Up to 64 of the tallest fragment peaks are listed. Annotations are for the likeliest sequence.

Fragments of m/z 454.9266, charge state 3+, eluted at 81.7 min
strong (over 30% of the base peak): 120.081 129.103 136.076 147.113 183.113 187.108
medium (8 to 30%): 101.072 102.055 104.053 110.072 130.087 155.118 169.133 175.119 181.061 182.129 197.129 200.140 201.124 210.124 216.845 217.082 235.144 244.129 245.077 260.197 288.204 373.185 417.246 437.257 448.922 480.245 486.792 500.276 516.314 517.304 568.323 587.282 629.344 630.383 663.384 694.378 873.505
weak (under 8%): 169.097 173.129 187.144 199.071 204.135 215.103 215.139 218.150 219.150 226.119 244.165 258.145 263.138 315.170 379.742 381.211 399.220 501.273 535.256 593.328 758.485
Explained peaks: 147.113 y1 +K; 260.197 y2 +L; 517.304 y4 +QE; 630.383 y5 +L; 758.485 y6 +K; 379.742 y6++; 873.505 y7 +D; 437.257 y7++; 486.792 y8++ +V; 568.323 y9++ +Y; 129.103 y1-H2O; 130.087 y1-NH3; 500.276 y4-NH3; 210.124 b2-H2O; 373.185 b3-H2O; 587.282 b5-H2O; 101.072 a1; 200.140 a2; 448.922 parent-H2O+++; 102.055 imm. E; 136.076 imm. Y
Likeliest peptide: QVYVDKLQELK
Posterior probability: 99%
PTMs: none; Chemical formula: C62H103N15O19; Monoisotopic mass: 1361.7555 Da; Backbone bonds with an ion: 8 of 10; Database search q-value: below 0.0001; Species: Homo sapiens; Neutral mass: 1361.758 Da; Order not shown by the fragments: Q1-V2, Q8-E9

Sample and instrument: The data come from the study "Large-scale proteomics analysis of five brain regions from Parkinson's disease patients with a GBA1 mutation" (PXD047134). The sample analysed here came from Homo sapiens. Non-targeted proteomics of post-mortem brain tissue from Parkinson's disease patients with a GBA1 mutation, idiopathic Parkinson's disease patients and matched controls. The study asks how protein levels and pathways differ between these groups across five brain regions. Sample conditions: material: brain tissue; clinical group: idiopathic Parkinson's disease. Proteins were proteolysed with trypsin. Run on Q Exactive HF, fragmented with HCD.